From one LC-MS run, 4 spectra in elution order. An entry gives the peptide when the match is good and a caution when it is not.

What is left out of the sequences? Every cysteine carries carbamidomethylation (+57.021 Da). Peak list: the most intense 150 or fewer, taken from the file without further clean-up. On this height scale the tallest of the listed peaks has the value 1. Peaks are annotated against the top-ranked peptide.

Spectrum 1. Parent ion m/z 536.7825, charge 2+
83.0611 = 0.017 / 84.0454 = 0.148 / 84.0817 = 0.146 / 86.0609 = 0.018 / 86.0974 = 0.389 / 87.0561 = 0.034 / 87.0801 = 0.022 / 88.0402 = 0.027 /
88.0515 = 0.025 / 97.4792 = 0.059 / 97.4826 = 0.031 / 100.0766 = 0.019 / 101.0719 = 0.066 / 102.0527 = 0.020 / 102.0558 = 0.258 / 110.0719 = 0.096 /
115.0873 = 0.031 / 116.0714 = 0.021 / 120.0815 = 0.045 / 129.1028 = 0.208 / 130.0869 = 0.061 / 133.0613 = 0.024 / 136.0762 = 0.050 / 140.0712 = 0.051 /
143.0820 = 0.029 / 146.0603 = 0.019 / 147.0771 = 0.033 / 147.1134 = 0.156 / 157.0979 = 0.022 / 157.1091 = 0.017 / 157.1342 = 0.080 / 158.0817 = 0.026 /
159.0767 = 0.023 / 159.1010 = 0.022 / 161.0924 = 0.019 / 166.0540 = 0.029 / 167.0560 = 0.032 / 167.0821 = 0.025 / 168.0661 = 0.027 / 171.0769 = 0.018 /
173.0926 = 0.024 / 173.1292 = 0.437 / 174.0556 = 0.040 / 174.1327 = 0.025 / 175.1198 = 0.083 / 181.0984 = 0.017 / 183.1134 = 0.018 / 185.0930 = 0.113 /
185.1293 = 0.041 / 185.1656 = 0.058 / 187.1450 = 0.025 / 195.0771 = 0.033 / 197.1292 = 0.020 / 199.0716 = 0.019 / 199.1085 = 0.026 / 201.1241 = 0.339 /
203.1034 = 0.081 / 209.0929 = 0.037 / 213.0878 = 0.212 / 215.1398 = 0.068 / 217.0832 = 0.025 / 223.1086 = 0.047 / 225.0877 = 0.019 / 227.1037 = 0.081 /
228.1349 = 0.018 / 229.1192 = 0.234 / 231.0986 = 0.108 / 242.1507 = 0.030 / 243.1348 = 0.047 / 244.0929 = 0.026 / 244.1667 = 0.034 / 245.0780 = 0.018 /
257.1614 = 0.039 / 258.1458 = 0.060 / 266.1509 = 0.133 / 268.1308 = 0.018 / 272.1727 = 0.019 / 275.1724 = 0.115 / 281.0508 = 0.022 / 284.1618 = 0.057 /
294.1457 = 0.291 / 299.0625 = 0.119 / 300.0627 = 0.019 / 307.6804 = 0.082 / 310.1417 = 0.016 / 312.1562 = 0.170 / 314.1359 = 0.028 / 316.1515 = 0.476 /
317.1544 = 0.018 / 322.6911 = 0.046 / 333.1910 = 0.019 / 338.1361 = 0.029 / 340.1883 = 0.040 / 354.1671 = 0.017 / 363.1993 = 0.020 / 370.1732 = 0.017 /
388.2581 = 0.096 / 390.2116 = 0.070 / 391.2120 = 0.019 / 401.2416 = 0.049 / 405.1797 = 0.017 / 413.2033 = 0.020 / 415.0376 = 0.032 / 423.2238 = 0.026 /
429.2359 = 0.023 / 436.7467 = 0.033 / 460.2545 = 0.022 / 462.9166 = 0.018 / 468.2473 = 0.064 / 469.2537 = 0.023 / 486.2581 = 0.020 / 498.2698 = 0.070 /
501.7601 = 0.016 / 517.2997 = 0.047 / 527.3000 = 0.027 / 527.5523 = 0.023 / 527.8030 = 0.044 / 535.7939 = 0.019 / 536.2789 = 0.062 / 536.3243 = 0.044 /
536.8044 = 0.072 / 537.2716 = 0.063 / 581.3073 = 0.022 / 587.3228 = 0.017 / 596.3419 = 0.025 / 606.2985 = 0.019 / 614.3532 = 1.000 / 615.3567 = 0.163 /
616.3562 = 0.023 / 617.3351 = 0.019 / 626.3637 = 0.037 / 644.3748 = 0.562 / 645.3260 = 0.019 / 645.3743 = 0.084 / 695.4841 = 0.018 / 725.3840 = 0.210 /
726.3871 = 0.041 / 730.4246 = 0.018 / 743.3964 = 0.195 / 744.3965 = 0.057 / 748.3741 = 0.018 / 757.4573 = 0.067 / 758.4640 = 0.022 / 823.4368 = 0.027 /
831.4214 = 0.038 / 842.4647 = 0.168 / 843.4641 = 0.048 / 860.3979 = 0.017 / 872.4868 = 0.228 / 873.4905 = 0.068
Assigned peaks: 84.05 = imm. E-H2O | 84.08 = imm. K-NH3 | 86.10 = imm. L/I | 101.07 = imm. Q | 102.06 = a1 | 129.10 = y1-H2O | 130.09 = y1-NH3 | 147.11 = y1 | 203.10 = a2 | 213.09 = b2-H2O | 231.10 = b2 | 257.16 = y2-H2O | 258.15 = y2-NH3 | 275.17 = y2 | 307.68 = y5 2+ | 312.16 = b3-H2O | 340.19 = internal PEI | 363.20 = y6-H2O 2+ | 388.26 = y3 | 468.25 = internal PEIQ | 469.25 = internal PEIQ M+1 | 517.30 = y4 | 596.34 = y5-H2O | 614.35 = y5 | 615.36 = y5 M+1 | 616.36 = y5 M+2 | 725.38 = y6-H2O | 726.39 = y6-H2O M+1 | 743.40 = y6 | 744.40 = y6 M+1 | 842.46 = y7 | 843.46 = y7 M+1
Candidate sequences:
1. ETVEPEIQK | 99%
Mass error: +5.3 ppm

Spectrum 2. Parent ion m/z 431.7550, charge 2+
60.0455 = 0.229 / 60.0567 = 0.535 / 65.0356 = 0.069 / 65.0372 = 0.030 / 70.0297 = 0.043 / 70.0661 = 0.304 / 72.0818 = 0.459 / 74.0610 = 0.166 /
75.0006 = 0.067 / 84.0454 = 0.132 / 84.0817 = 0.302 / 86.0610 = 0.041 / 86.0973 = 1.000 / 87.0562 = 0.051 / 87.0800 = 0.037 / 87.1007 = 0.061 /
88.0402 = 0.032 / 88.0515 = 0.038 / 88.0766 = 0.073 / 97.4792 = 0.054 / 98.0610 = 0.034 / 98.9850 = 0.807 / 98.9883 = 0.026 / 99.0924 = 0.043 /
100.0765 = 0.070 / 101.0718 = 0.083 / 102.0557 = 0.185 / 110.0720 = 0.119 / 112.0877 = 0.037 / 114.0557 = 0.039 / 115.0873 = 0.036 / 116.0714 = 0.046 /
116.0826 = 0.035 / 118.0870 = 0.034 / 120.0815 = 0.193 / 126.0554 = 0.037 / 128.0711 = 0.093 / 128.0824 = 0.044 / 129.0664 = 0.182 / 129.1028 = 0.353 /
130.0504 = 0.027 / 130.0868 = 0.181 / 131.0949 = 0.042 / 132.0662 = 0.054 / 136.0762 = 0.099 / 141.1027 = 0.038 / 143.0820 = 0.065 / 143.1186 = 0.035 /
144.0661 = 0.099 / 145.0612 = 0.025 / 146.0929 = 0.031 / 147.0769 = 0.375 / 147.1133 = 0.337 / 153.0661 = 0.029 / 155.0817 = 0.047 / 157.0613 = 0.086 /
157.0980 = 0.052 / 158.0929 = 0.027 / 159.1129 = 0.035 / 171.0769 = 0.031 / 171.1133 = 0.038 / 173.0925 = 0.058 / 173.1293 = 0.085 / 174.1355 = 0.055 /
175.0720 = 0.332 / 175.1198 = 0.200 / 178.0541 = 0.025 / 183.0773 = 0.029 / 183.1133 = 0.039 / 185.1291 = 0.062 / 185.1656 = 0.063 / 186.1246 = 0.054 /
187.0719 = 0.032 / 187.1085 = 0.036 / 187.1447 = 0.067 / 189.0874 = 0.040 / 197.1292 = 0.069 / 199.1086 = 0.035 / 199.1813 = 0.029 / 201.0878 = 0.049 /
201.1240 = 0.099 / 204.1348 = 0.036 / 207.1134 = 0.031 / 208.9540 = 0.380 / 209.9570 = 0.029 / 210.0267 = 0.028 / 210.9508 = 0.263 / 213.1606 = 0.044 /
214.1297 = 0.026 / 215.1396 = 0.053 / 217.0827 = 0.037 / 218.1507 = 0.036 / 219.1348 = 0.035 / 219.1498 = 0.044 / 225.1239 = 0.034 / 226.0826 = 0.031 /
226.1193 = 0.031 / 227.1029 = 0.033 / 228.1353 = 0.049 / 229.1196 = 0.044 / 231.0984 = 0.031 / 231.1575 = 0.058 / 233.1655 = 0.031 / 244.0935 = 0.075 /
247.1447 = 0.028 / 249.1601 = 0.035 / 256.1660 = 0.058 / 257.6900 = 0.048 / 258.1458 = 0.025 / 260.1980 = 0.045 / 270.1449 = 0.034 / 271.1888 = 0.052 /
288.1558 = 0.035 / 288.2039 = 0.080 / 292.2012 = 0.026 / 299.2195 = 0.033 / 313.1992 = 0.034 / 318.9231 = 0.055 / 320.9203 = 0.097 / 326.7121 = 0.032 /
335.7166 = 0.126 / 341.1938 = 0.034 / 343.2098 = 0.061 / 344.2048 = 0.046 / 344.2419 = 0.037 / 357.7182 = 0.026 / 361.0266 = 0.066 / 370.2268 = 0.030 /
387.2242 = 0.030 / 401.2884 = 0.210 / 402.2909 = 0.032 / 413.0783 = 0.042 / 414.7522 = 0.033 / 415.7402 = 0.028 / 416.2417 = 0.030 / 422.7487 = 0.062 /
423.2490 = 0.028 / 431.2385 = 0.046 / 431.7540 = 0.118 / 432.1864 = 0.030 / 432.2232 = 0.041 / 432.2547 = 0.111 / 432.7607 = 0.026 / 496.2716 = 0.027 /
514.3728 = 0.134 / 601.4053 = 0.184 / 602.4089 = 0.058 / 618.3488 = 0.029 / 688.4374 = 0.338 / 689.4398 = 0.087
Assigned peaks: 60.05 = a1 | 86.10 = imm. L/I | 87.10 = imm. L/I M+1 | 112.09 = imm. R-NH3 | 147.08 = a2 | 157.06 = b2-H2O | 158.09 = y1-NH3 | 175.07 = b2 | 175.12 = y1 | 244.09 = b3-H2O | 257.69 = y4 2+ | 270.14 = internal SSI-H2O | 288.16 = internal SSI | 288.20 = y2 | 292.20 = y5-H2O 2+ | 335.72 = y6-H2O 2+ | 401.29 = y3 | 402.29 = y3 M+1 | 422.75 = precursor-H2O 2+ | 423.25 = precursor-H2O 2+ M+1 | 431.75 = precursor 2+ | 432.25 = precursor 2+ M+1 | 432.76 = precursor 2+ M+2 | 514.37 = y4 | 601.41 = y5 | 602.41 = y5 M+1 | 688.44 = y6 | 689.44 = y6 M+1
Candidate sequences:
1. SSSSIILR | 90%
Mass error: +4.0 ppm

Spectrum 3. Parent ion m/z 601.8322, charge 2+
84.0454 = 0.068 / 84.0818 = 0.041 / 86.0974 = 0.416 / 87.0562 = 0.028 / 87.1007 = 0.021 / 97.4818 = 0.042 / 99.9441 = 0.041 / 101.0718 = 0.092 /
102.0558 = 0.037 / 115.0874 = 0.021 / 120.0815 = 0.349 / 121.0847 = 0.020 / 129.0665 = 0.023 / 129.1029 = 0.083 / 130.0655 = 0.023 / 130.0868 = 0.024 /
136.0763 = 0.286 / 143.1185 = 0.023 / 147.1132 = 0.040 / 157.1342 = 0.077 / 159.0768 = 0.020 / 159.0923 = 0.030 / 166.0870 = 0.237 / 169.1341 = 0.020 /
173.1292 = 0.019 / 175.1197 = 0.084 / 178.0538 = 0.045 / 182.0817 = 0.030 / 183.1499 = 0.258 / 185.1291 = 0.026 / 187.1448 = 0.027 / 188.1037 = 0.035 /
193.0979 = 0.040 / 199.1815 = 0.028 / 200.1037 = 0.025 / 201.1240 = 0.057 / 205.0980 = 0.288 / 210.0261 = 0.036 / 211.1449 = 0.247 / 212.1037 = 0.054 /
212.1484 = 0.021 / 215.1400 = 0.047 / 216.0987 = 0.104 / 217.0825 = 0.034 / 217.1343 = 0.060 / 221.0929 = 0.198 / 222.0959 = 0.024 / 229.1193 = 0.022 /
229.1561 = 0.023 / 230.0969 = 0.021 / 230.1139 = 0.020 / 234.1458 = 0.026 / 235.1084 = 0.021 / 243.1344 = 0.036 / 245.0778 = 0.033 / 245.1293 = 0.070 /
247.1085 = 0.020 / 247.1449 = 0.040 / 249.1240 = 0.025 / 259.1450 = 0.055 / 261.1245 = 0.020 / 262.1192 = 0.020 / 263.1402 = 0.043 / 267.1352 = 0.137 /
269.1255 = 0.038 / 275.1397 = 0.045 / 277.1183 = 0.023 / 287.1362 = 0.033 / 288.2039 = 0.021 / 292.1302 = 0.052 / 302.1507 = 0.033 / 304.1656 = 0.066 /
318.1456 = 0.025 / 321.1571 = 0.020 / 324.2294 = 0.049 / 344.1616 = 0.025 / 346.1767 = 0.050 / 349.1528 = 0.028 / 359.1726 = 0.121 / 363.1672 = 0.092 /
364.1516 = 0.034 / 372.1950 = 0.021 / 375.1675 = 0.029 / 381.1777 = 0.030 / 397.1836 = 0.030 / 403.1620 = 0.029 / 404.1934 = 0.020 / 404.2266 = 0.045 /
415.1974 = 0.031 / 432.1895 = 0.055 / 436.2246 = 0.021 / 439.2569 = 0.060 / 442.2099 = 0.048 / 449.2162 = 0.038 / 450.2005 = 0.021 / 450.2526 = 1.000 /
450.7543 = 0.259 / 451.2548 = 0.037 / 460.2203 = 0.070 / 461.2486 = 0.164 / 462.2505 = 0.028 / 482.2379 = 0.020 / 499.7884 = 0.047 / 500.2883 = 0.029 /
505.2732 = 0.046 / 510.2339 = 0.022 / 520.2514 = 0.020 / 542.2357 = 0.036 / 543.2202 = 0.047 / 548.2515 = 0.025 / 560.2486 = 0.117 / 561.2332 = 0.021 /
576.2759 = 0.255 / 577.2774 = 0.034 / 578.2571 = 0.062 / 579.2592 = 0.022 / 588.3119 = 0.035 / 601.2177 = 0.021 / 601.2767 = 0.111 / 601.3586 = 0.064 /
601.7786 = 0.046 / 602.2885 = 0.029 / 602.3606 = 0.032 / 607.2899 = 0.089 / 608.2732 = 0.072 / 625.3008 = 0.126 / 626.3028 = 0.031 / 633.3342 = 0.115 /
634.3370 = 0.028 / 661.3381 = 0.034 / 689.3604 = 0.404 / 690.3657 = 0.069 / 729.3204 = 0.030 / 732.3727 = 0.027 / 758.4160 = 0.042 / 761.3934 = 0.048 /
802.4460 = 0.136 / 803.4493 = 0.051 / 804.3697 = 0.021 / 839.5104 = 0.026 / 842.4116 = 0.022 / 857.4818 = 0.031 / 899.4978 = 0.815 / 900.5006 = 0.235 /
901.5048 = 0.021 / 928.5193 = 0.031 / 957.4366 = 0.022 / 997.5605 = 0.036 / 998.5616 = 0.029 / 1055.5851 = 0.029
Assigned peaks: 86.10 = imm. L/I | 87.10 = imm. L/I M+1 | 120.08 = imm. F | 121.08 = imm. F M+1 | 159.08 = internal GT | 175.12 = y1 | 183.15 = internal PL-CO | 201.12 = internal LD-CO | 205.10 = b2 | 211.14 = internal PL | 212.10 = internal GTA-H2O | 212.15 = internal PL M+1 | 216.10 = internal GGT | 229.12 = internal LD | 230.11 = internal GTA | 287.14 = internal GGTA | 304.17 = b3 | 324.23 = internal PLL | 404.23 = y4 | 439.26 = internal PLLD | 450.25 = y9 2+ | 450.75 = y9 2+ M+1 | 451.25 = y9 2+ M+2 | 461.25 = y5 | 462.25 = y5 M+1 | 499.79 = y10 2+ | 500.29 = y10 2+ M+1 | 576.28 = y6 | 577.28 = y6 M+1 | 689.36 = y7 | 690.37 = y7 M+1 | 802.45 = y8 | 803.45 = y8 M+1 | 899.50 = y9 | 900.50 = y9 M+1 | 901.50 = y9 M+2 | 1055.59 = y11
Candidate sequences:
1. FGVPLLDGGTAR | 99%
Mass error: +3.6 ppm

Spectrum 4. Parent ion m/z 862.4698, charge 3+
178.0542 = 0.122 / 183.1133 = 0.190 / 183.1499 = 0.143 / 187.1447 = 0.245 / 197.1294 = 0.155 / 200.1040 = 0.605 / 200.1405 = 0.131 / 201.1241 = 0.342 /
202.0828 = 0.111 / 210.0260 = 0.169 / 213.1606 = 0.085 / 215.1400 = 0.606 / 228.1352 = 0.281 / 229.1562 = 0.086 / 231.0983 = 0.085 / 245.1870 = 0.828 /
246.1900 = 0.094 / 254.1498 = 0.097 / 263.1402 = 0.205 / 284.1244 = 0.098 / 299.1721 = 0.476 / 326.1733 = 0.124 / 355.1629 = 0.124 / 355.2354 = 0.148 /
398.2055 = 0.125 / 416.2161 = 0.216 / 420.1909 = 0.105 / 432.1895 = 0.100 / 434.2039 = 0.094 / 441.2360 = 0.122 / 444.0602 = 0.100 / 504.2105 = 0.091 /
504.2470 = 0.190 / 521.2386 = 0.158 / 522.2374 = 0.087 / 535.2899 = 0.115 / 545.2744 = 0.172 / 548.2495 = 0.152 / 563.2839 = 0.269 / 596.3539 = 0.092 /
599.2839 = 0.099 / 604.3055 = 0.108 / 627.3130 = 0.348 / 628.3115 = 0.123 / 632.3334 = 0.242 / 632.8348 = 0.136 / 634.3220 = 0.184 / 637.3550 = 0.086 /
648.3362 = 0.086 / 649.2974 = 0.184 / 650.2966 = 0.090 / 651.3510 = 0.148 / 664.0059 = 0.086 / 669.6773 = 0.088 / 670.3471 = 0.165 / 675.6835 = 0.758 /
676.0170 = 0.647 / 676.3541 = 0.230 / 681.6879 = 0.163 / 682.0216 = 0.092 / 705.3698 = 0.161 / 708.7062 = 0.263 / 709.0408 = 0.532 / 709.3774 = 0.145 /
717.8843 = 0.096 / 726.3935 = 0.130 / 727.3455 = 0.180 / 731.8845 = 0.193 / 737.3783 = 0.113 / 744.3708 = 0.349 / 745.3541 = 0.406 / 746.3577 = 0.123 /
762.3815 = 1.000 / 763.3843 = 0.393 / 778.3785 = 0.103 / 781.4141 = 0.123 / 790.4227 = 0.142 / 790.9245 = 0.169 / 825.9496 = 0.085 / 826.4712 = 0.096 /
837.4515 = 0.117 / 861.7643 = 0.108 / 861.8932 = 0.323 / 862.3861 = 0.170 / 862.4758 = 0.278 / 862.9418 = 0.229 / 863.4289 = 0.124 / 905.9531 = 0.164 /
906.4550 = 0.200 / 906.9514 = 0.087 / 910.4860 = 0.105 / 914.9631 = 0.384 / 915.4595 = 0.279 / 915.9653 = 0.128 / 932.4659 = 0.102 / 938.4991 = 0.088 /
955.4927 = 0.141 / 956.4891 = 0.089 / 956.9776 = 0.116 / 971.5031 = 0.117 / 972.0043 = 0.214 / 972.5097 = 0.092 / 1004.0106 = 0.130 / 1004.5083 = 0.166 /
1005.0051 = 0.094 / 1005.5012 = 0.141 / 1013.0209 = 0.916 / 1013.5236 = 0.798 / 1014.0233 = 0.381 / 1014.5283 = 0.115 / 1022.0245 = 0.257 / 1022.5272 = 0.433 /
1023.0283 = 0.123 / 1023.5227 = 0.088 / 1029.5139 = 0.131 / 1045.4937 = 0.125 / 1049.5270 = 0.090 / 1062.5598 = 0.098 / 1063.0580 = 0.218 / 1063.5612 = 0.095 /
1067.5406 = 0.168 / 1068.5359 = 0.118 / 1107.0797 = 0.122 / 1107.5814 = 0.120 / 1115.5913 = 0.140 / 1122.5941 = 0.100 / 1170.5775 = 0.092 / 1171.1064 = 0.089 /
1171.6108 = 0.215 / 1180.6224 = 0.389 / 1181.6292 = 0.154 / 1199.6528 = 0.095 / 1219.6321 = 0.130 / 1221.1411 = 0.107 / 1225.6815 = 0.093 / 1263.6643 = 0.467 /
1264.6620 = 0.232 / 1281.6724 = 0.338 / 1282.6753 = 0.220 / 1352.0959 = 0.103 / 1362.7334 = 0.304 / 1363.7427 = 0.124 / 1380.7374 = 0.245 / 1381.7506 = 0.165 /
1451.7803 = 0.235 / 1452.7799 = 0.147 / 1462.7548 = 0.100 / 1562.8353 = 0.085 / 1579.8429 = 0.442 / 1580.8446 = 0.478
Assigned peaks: no ion series assigned
Candidate sequences: none found

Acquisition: Digested with trypsin. Mass spectrometer: Q Exactive. Fragmentation method: HCD.